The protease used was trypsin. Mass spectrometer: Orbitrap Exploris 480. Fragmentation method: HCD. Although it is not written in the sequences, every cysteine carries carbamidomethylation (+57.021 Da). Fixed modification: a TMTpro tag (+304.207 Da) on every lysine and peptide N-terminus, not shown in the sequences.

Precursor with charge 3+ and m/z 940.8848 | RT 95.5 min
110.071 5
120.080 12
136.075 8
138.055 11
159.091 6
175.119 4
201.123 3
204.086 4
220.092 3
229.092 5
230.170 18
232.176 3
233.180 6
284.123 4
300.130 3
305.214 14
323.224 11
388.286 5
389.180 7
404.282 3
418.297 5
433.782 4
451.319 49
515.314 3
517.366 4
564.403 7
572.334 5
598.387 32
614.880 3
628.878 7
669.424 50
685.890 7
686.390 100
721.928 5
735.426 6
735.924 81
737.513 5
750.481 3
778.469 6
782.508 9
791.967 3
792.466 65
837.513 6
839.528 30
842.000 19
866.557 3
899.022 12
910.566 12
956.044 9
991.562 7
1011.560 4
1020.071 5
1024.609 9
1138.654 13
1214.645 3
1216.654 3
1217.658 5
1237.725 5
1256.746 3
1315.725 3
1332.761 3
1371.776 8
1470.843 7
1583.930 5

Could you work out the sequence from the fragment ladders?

Precursor m/z 940.8848 at 3+ works out to 2819.633 Da neutral mass.

With water plus a proton (19.018) as the starting point, the y ladder from the C-terminus reads:
y1 451.319: +432.301 = K(+304.21)
y2 598.387: +147.068 = F
y3 669.424: +71.037 = A
y4 782.508: +113.084 = L/I
y5 839.528: +57.020 = G
y6 910.566: +71.038 = A
y7 1024.609: +114.043 = N
y8 1138.654: +114.045 = N
y9 1237.725: +99.071 = V
Whole peptide (MH+) minus the last y ion: 1582.91 = a gap, not read here

The b series goes from the N-terminus, and its starting value is a proton (1.007):
b1 737.513: +736.506 = K(+304.21) with the terminal +304.21
b2 866.557: +129.044 = E
b? 1256.746: +390.189 = a gap, not read here
b? 1371.776: +115.030 = D
b? 1470.843: +99.067 = V
b? 1583.930: +113.087 = L/I

What the steps support is KE<390.189>DVLVNNAGLAFK; they leave the rest open. Any L could be I.

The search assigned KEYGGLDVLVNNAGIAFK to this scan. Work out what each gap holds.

YGGL weighs 390.190, for the gap of 390.189.
Whole peptide: calculated 2819.637 Da, measured 2819.633.

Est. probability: 99%
Explained peaks: {"451.319": "y(1)", "598.387": "y(2)", "669.424": "y(3)", "782.508": "y(4)", "839.528": "y(5)", "910.566": "y(6)", "1024.609": "y(7)", "1138.654": "y(8)", "1237.725": "y(9)", "737.513": "b(1)", "866.557": "b(2)", "433.782": "b(2)^2", "515.314": "b(3)^2", "572.334": "b(5)^2", "1256.746": "b(6)", "628.878": "b(6)^2", "1371.776": "b(7)", "686.390": "b(7)^2", "1470.843": "b(8)", "735.924": "b(8)^2", "1583.930": "b(9)", "792.466": "b(9)^2", "842.000": "b(10)^2", "899.022": "b(11)^2", "956.044": "b(12)^2", "991.562": "b(13)^2", "1020.071": "b(14)^2", "1011.560": "b(14)-NH3^2", "229.092": "internal-NN", "300.130": "internal-NNA", "120.080": "imm F", "136.075": "imm Y", "305.214": "whole tag"}